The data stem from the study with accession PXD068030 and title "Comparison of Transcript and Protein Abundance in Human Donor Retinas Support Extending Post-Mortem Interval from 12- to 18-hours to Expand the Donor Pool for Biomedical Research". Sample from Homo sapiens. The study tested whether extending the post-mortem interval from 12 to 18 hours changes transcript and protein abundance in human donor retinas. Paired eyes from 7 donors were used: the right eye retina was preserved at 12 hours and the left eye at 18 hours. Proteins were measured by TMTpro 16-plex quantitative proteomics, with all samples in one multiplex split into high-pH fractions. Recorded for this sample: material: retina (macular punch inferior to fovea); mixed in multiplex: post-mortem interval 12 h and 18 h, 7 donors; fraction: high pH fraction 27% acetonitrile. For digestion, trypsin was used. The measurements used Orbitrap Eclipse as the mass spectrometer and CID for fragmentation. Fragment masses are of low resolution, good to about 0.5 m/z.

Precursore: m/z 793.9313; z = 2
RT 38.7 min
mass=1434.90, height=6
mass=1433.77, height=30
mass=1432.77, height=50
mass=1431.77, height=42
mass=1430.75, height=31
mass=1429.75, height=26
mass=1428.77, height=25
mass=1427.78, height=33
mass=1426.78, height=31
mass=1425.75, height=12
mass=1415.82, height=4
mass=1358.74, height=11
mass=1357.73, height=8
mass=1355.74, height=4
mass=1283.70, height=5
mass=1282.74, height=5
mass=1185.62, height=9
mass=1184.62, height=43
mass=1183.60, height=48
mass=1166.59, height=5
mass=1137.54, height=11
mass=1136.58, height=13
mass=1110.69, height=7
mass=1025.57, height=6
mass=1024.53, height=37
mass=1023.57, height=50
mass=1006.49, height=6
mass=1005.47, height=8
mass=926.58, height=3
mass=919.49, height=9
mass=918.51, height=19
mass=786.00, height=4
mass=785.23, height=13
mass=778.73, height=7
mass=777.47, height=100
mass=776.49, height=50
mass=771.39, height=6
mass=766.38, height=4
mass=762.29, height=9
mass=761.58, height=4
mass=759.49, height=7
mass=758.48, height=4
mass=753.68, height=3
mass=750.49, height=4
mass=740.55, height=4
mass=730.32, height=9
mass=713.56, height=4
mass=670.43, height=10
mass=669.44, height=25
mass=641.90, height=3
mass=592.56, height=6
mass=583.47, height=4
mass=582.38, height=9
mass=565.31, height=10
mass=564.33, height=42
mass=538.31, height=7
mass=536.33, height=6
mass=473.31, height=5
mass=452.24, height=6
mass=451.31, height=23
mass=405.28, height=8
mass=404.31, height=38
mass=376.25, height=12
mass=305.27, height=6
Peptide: [+304.2071]-VC[+57.0215]PQESMK[+304.2071]
Confidence: 0.99
Modifications: a TMTpro tag on the N-terminus, carbamidomethylation on C2 and a TMTpro tag on K8 | Formula: C55[13C]14H117N13[15N]4O20S2 | Calculated monoisotopic mass: 1585.8453 Da | Mass error: +1.7 ppm | Matched intensity: 44% | Bond coverage: 6 of 7 | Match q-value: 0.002 | From protein: Interphotoreceptor matrix proteoglycan 1 (IMPG1, Q17R60) | Taxon: Homo sapiens | Neutral mass: 1585.848 Da
Matched peaks: 376.25 -> a1 | 404.31 -> b1 | 405.28 -> b1 13C | 451.31 -> y1 | 452.24 -> y1 13C | 536.33 -> a2 | 564.33 -> b2 | 565.31 -> b2 13C | 582.38 -> y2 | 583.47 -> y2 13C | 592.56 -> y7(2+) | 669.44 -> y3 | 670.43 -> y3 13C | 771.39 -> b4-H2O | 785.23 -> precursor-H2O(2+) | 918.51 -> b5 | 919.49 -> b5 13C | 926.58 -> y5 | 1005.47 -> b6 | 1023.57 -> y6 | 1024.53 -> y6 13C | 1136.58 -> b7 | 1137.54 -> b7 13C | 1166.59 -> y7-NH3 | 1183.60 -> y7 | 1184.62 -> y7 13C